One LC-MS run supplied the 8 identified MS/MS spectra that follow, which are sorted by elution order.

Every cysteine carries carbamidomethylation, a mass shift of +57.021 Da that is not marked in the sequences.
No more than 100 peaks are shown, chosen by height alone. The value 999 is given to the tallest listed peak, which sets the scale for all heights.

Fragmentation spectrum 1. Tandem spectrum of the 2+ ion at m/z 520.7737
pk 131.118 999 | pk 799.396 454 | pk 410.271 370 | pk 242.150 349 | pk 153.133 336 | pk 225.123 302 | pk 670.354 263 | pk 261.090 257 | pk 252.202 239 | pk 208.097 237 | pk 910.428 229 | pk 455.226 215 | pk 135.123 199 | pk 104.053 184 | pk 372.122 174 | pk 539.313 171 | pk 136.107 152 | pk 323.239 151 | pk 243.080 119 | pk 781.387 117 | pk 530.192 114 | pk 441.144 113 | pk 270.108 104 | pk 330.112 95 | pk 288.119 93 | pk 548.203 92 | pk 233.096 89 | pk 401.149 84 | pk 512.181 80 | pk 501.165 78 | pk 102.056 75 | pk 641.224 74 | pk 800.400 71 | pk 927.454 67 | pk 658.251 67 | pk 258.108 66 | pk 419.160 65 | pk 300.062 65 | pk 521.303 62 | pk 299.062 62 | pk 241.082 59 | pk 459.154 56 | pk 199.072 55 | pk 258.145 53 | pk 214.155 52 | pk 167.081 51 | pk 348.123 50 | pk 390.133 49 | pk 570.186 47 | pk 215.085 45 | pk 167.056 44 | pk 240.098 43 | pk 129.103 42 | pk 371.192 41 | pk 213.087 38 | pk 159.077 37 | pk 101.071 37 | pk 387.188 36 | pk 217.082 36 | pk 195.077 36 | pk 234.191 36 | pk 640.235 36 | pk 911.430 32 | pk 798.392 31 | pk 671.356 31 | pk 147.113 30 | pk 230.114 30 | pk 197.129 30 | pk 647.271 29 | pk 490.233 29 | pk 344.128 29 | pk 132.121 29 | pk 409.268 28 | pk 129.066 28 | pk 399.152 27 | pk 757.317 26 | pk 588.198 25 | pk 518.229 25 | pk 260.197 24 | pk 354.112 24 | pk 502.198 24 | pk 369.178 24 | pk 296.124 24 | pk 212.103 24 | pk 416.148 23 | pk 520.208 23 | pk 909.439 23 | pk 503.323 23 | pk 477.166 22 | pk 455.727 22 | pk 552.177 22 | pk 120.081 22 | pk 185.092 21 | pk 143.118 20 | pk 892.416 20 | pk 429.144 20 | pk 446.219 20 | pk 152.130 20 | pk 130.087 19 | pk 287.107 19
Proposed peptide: LQEMESAVK[Label:13C(6)] (firm)
Observed mass: 1039.533 Da
Fragment ions:
* 101.07 = imm(Q)
* 102.06 = imm(E)
* 104.05 = imm(M)
* 135.12 = y1-H2O
* 136.11 = y1-NH3
* 153.13 = y1
* 159.08 = internal SA
* 199.07 = internal ES-H2O
* 214.16 = a2
* 217.08 = internal ES
* 225.12 = b2-NH3
* 230.11 = internal QE-CO
* 233.10 = internal EM-CO
* 234.19 = y2-H2O
* 240.10 = internal QE-H2O
* 242.15 = b2
* 243.08 = internal EM-H2O
* 252.20 = y2
* 258.11 = internal QE
* 258.15 = internal SAV
* 261.09 = internal EM
* 270.11 = internal ESA-H2O
* 288.12 = internal ESA
* 323.24 = y3
* 330.11 = internal MES-H2O
* 348.12 = internal MES
* 371.19 = b3
* 372.12 = internal EME-H2O
* 387.19 = internal ESAV
* 390.13 = internal EME
* 410.27 = y4
* 419.16 = internal MESA
* 455.23 = y8-H2O++
* 455.73 = y8-H2O++ isotope
* 477.17 = internal EMES
* 539.31 = y5
* 670.35 = y6
* 671.36 = y6 isotope
* 781.39 = y7-H2O
* 799.40 = y7
* 800.40 = y7 isotope
* 909.44 = y8-H2O
* 910.43 = y8-NH3
* 911.43 = y8-NH3 isotope
* 927.45 = y8

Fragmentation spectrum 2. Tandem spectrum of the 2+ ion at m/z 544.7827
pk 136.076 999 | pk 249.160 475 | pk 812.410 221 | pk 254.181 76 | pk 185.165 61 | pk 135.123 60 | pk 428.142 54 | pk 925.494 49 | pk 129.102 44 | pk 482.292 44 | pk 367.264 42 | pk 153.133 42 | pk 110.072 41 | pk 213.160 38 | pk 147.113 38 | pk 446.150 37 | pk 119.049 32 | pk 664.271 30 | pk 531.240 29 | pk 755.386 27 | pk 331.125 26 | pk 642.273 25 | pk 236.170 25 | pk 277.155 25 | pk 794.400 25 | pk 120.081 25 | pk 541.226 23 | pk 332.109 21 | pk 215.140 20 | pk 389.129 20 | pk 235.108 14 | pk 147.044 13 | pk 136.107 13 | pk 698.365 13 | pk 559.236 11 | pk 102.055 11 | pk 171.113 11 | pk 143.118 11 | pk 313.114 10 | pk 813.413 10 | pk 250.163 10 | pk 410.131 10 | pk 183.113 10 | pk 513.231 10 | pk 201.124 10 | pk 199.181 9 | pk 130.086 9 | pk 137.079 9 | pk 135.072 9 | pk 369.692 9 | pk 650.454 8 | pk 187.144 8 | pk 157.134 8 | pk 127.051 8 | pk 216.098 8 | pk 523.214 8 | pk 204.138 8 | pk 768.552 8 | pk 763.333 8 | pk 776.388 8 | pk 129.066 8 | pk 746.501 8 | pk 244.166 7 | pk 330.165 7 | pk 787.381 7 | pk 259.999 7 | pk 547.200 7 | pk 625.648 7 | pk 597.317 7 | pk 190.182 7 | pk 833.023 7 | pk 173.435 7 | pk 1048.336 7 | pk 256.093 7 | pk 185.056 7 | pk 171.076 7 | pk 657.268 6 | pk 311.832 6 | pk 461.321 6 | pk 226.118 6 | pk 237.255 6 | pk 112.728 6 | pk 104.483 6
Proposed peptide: YLGGTDDLTK[Label:13C(6)] (firm)
Observed mass: 1087.551 Da
Fragment ions:
* 135.12 = y1-H2O
* 136.08 = imm(Y)
* 136.11 = y1-NH3
* 137.08 = imm(Y) isotope
* 143.12 = internal LG-CO
* 153.13 = y1
* 171.11 = internal LG
* 187.14 = internal LT-CO
* 215.14 = internal LT
* 216.10 = internal GGT
* 236.17 = y2-H2O
* 249.16 = a2
* 250.16 = a2 isotope
* 254.18 = y2
* 277.16 = b2
* 330.17 = internal DLT
* 331.13 = internal GGTD
* 332.11 = internal TDD
* 367.26 = y3
* 389.13 = internal GTDD
* 482.29 = y4
* 597.32 = y5
* 698.37 = y6
* 755.39 = y7
* 794.40 = y8-H2O
* 812.41 = y8
* 813.41 = y8 isotope
* 925.49 = y9

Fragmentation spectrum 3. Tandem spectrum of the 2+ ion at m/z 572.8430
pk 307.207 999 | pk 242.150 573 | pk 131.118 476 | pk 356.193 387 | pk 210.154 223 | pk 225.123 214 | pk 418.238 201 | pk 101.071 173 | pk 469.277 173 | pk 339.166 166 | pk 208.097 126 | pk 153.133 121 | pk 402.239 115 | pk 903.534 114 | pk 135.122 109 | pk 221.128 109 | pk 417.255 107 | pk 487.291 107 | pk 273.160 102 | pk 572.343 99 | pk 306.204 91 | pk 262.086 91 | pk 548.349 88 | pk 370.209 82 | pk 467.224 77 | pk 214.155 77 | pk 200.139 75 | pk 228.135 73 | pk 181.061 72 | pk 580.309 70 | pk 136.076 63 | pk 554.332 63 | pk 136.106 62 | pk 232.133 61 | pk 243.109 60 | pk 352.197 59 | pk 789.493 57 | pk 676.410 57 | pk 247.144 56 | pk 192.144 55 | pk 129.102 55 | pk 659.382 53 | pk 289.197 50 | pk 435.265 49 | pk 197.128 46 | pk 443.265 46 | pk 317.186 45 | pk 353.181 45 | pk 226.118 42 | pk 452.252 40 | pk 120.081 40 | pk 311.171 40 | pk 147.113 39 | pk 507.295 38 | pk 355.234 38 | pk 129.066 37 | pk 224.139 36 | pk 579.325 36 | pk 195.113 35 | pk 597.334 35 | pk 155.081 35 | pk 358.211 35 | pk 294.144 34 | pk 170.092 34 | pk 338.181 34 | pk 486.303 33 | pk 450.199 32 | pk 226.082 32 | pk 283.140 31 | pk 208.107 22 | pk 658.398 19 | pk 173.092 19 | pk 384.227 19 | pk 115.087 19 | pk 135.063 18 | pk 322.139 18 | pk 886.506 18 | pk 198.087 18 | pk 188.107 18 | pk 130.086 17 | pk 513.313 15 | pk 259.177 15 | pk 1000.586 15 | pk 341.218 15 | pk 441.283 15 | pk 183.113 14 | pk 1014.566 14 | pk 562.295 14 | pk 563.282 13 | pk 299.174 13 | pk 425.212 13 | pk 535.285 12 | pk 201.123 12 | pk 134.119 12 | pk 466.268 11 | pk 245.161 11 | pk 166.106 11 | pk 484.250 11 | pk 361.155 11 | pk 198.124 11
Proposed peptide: LQNLQLQPGK[Label:13C(6)] (firm)
Observed mass: 1143.671 Da
Fragment ions:
* 101.07 = imm(Q)
* 135.12 = y1-H2O
* 136.11 = y1-NH3
* 153.13 = y1
* 155.08 = internal PG
* 192.14 = y2-H2O
* 198.12 = internal QP-CO
* 200.14 = internal NL-CO
* 210.15 = y2
* 214.16 = a2
* 224.14 = b2-H2O
* 225.12 = b2-NH3
* 226.12 = internal QP
* 228.14 = internal NL
* 242.15 = b2
* 243.11 = internal QN
* 283.14 = internal QPG
* 289.20 = y3-H2O
* 307.21 = y3
* 338.18 = b3-H2O
* 339.17 = b3-NH3
* 355.23 = internal LQL
* 356.19 = b3
* 370.21 = internal QLQ
* 417.26 = y4-H2O
* 418.24 = y4-NH3
* 435.27 = y4
* 441.28 = a4
* 452.25 = b4-NH3
* 469.28 = b4
* 484.25 = internal QNLQ
* 548.35 = y5
* 579.33 = b5-H2O
* 580.31 = b5-NH3
* 597.33 = b5
* 659.38 = y6-NH3
* 676.41 = y6
* 789.49 = y7
* 886.51 = y8-NH3
* 903.53 = y8
* 1014.57 = y9-NH3

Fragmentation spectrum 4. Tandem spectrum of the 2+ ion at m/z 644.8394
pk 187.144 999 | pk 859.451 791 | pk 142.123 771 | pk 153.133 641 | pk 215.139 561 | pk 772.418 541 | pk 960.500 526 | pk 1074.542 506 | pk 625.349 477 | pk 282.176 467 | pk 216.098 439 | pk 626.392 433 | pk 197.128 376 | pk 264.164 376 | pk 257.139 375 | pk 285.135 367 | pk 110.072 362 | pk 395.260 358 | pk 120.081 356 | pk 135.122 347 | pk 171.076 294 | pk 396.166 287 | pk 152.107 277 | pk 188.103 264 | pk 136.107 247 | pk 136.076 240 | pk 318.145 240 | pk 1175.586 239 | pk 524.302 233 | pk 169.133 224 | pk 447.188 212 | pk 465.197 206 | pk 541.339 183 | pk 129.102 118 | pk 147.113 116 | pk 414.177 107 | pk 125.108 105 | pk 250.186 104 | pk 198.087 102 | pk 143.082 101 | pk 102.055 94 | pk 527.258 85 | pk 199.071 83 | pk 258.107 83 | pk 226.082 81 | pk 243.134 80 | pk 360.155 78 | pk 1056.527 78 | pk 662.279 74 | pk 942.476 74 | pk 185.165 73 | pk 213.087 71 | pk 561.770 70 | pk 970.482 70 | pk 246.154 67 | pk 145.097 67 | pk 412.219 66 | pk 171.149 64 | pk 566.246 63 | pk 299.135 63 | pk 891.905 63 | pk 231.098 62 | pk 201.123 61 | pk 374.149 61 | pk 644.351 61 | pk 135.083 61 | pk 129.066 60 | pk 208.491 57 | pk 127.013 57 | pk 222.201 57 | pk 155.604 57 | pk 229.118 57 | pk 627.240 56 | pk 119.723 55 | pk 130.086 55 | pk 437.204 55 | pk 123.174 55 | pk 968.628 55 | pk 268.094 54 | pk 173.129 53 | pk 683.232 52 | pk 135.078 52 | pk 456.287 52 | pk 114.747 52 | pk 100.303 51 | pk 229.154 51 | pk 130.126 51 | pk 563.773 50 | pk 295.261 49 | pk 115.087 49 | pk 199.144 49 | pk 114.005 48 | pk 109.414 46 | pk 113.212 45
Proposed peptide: LTNTSFTEIEK[Label:13C(6)] (firm)
Observed mass: 1287.664 Da
Fragment ions:
* 102.06 = imm(E)
* 120.08 = imm(F)
* 135.12 = y1-H2O
* 136.11 = y1-NH3
* 153.13 = y1
* 187.14 = a2
* 188.10 = internal TN-CO
* 197.13 = b2-H2O
* 198.09 = internal TN-H2O
* 213.09 = internal TE-H2O
* 215.14 = b2
* 216.10 = internal TN
* 231.10 = internal TE
* 243.13 = internal EI
* 264.16 = y2-H2O
* 282.18 = y2
* 395.26 = y3
* 412.22 = b4-H2O
* 437.20 = internal TSFT
* 465.20 = internal SFTE
* 524.30 = y4
* 625.35 = y5
* 772.42 = y6
* 859.45 = y7
* 960.50 = y8
* 1056.53 = y9-H2O
* 1074.54 = y9
* 1175.59 = y10

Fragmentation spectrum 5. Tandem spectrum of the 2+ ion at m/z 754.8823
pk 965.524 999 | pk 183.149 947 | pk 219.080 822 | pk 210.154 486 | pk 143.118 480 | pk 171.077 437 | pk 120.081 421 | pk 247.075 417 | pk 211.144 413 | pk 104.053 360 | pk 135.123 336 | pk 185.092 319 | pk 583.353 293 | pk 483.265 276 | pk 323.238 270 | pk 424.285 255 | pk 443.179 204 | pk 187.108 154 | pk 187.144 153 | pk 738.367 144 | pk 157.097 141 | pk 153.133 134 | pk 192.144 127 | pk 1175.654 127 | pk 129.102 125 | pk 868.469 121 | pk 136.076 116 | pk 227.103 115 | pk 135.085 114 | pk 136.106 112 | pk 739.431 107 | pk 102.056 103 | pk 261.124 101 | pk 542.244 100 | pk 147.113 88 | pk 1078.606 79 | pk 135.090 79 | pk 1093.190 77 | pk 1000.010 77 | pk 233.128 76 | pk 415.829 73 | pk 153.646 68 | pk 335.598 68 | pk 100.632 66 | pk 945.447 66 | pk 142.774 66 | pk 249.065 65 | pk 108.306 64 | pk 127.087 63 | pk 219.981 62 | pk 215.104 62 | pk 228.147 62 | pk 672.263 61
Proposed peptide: DMSPLPESEVTLGK[Label:13C(6)] (firm)
Observed mass: 1507.750 Da
Fragment ions:
* 102.06 = imm(E)
* 104.05 = imm(M)
* 135.12 = y1-H2O
* 136.11 = y1-NH3
* 153.13 = y1
* 157.10 = internal SP-CO
* 183.15 = internal PL-CO
* 185.09 = internal SP
* 192.14 = y2-H2O
* 210.15 = y2
* 211.14 = internal PL
* 219.08 = a2
* 227.10 = internal PE
* 247.08 = b2
* 323.24 = y3
* 424.29 = y4
* 443.18 = internal PESE
* 483.27 = y9++
* 542.24 = internal PESEV
* 739.43 = y7
* 868.47 = y8
* 965.52 = y9
* 1078.61 = y10
* 1175.65 = y11

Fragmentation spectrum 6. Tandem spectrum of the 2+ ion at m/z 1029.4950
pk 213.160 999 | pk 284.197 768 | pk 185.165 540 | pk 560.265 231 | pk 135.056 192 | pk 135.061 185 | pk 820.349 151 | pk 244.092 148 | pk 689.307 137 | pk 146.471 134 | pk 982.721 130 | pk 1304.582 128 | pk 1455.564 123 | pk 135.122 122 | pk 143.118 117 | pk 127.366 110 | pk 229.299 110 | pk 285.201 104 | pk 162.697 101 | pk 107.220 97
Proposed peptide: VLAVNQENEQLMEDYEK[Label:13C(6)] (good)
Observed mass: 2056.975 Da
Fragment ions:
* 135.12 = y1-H2O
* 185.17 = a2
* 213.16 = b2
* 244.09 = internal EN
* 284.20 = b3
* 285.20 = b3 isotope
* 560.27 = y4
* 689.31 = y5
* 820.35 = y6
* 1304.58 = y10

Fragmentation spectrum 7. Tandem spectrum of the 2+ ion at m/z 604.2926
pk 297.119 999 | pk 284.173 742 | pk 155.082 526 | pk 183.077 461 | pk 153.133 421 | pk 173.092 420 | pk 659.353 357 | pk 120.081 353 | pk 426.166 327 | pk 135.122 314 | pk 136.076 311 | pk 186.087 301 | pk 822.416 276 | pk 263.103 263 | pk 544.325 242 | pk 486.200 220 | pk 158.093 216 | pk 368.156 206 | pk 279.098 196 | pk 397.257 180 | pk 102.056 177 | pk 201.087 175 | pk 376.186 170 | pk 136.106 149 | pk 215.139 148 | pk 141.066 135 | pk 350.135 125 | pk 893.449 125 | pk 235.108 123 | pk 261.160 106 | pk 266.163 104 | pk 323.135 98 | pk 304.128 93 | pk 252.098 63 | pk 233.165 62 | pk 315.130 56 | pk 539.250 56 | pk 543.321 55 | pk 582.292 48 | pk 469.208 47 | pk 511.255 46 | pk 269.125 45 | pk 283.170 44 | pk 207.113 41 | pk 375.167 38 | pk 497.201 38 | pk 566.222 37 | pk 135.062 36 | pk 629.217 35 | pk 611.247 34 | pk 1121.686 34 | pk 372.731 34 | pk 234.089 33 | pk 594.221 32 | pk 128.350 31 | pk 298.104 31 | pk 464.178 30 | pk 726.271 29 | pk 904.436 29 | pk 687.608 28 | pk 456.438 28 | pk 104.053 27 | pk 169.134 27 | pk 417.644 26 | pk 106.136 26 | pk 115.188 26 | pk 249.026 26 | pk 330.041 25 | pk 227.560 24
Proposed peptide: EANAYDFIMK[Label:13C(6)] (firm)
Observed mass: 1206.571 Da
Fragment ions:
* 102.06 = a1
* 104.05 = imm(M)
* 120.08 = imm(F)
* 135.12 = y1-H2O
* 136.08 = imm(Y)
* 136.11 = y1-NH3
* 153.13 = y1
* 158.09 = internal AN-CO
* 173.09 = a2
* 183.08 = b2-H2O
* 186.09 = internal AN
* 201.09 = b2
* 207.11 = internal AY-CO
* 233.17 = internal FI-CO
* 235.11 = internal AY
* 261.16 = internal FI
* 263.10 = internal DF
* 266.16 = y2-H2O
* 279.10 = internal YD
* 284.17 = y2
* 297.12 = b3-H2O
* 298.10 = b3-NH3
* 315.13 = b3
* 350.14 = internal AYD
* 368.16 = b4-H2O
* 376.19 = internal DFI
* 397.26 = y3
* 426.17 = internal YDF
* 464.18 = internal NAYD
* 497.20 = internal AYDF
* 539.25 = internal YDFI
* 544.33 = y4
* 659.35 = y5
* 822.42 = y6
* 893.45 = y7

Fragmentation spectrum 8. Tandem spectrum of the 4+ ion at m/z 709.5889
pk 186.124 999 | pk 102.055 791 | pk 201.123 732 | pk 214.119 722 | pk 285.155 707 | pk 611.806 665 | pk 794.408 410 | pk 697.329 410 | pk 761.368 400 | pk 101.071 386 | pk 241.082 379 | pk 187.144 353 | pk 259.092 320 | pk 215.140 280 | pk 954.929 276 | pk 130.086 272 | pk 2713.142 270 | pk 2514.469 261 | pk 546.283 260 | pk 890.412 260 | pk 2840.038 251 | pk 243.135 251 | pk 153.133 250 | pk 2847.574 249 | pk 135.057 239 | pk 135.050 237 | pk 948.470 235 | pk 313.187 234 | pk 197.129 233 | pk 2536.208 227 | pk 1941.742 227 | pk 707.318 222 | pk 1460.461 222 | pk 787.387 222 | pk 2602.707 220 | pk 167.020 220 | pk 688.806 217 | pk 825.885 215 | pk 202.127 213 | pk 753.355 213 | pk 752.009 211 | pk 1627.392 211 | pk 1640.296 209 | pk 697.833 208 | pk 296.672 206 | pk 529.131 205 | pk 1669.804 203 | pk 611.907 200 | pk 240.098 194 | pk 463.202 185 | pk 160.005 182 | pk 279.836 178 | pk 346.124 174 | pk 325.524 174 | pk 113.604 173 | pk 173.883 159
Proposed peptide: IAQLEEELEEEQGNMEAMSDRVRK picked at isotope +1 (good)
Observed mass: 2834.326 Da (M+1 peak)
Fragment ions:
* 101.07 = imm(Q)
* 102.06 = imm(E)
* 130.09 = y1-NH3
* 313.19 = b3
* 546.28 = y9++
* 611.81 = y10++
* 697.33 = y12++
* 697.83 = y12++ isotope
* 761.37 = y13++
* 825.89 = y14++
* 890.41 = y15++
* 954.93 = y16++

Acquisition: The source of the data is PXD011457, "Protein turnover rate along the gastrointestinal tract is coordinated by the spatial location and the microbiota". The sample was sourced from Mus musculus. Protease used: trypsin. The experiment used HCD for fragmentation.